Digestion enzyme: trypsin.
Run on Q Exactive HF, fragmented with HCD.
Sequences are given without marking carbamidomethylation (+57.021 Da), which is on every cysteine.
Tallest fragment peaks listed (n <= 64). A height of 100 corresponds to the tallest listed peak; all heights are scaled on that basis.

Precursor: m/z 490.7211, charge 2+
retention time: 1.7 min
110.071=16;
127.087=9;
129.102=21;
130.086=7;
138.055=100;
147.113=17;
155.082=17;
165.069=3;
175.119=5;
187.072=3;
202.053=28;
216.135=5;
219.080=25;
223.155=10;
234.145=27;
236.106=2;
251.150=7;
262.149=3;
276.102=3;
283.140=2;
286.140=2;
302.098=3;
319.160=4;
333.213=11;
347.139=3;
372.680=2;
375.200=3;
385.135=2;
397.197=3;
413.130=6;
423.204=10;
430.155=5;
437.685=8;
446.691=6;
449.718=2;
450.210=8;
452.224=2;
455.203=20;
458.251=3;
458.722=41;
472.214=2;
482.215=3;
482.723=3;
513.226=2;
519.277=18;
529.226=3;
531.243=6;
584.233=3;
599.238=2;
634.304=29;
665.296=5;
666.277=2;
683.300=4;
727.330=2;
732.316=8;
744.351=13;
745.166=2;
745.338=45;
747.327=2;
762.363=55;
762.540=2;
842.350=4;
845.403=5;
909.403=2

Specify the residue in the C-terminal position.
Lysine (K).

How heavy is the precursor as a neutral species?
979.428 Da, which is the difference m/z − 1.00728 multiplied by 2.

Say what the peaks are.
129.102 -> y1-H2O, 130.086 -> y1-NH3, 147.113 -> y1, 155.082 -> b2-CH4SO, 187.072 -> int(GE), 216.135 -> y2-H2O, 219.080 -> b2, 234.145 -> y2, 276.102 -> int(M[Oxidation]Q), 283.140 -> b3-CH4SO, 286.140 -> int(GEV), 302.098 -> int(DGE), 333.213 -> y3, 347.139 -> b3, 372.680 -> y7-H2O(2+), 423.204 -> y8-CH4SO(2+), 430.155 -> int(QDGE), 446.691 -> y8-NH3(2+), 455.203 -> y8(2+), 458.722 -> parent-CH4SO(2+), 519.277 -> y5, 584.233 -> b6-CH4SO, 634.304 -> y6, 683.300 -> b7-CH4SO, 744.351 -> y7-H2O, 745.338 -> y7-NH3, 762.363 -> y7, 845.403 -> y8-CH4SO, 909.403 -> y8

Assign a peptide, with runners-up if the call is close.
AM[Oxidation]QDGEVSK - confident, 99%